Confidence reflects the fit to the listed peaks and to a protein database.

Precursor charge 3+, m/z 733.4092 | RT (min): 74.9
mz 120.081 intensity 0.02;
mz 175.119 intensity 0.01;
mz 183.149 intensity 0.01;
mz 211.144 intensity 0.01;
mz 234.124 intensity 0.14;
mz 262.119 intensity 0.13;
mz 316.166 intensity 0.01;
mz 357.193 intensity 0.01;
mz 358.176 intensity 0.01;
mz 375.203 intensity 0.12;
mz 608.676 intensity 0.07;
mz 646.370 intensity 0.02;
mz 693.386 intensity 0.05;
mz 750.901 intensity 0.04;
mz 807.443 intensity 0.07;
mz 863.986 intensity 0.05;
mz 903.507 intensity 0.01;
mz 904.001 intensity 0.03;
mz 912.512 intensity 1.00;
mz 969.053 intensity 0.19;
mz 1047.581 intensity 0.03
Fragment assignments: y1 +R 175.119 | y12++ 693.386 | y13++ +D 750.901 | y14++ +L 807.443 | y15++ +L 863.986 | y16++ +P 912.512 | y16+++ 608.676 | y17++ +L 969.053 | y17+++ 646.370 | b2 +NF 262.119 | b3 +L 375.203 | y16-H2O++ 903.507 | y16-NH3++ 904.001 | b3-H2O 357.193 | b3-NH3 358.176 | a2 234.124 | int. LP-CO 183.149 | int. LP 211.144 | F immonium 120.081
Sequence: NFLPLLDAVSRDFVSVLHR
Confidence: fairly high
Alternative assignments: nothing close
Chemical formula: C101H160N28O27; Monoisotopic mass: 2197.2008 Da; Precursor mass error: +2.3 ppm; Bonds covered: 7 of 18; Source protein: Cholesterol side-chain cleavage enzyme, mitochondrial (CYP11A1, P05108); Taxon: Homo sapiens; Observed mass: 2197.206 Da; Order not fixed by the main ion series: N1-F2, A8-H18

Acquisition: Sample: Homo sapiens. Experimental condition: clinical group: histologically normal; time: fetal; material: testis; extract: SDS-PAGE gel protein fractionation; method: gel fractionation, LTQ Orbitrap Velos; fraction: 11. The proteins had been digested by trypsin. The fragments were produced by HCD.